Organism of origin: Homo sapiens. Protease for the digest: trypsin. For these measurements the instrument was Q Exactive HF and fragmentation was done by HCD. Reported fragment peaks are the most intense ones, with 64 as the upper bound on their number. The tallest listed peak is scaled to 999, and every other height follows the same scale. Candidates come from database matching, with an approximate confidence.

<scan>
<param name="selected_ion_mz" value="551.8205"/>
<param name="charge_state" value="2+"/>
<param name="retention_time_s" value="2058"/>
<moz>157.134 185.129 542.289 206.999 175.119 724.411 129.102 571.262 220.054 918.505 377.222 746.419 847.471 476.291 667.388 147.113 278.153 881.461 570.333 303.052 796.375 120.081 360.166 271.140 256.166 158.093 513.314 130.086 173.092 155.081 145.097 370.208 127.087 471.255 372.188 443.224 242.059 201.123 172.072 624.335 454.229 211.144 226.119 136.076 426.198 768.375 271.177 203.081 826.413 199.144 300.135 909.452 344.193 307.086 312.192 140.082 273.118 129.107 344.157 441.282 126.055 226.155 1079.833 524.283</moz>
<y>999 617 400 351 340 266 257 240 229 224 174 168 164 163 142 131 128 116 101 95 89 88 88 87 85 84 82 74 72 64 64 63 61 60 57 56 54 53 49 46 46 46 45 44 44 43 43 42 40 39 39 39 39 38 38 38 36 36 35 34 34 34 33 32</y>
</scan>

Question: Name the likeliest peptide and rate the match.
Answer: ALATGNVVVMK (99%)

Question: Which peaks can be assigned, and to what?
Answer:
157.134  a_2+
185.129  b_2+
129.102  y_1-H2O+
918.505  y_9+
377.222  y_3+
746.419  y_7+
847.471  y_8+
476.291  y_4+
147.113  y_1+
278.153  y_2+
271.140  int(GNV)
256.166  b_3+
130.086  y_1-NH3+
370.208  int(GNVV)
372.188  int(TGNV)
273.118  int(TGN)
344.157  int(ATGN)

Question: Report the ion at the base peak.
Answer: Ion a_2+ is the peak at m/z 157.134: the first 2 residues (AL), charge 1+, minus CO.

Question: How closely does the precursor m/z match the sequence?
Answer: Theoretical m/z 551.8181; mass error +4.4 ppm.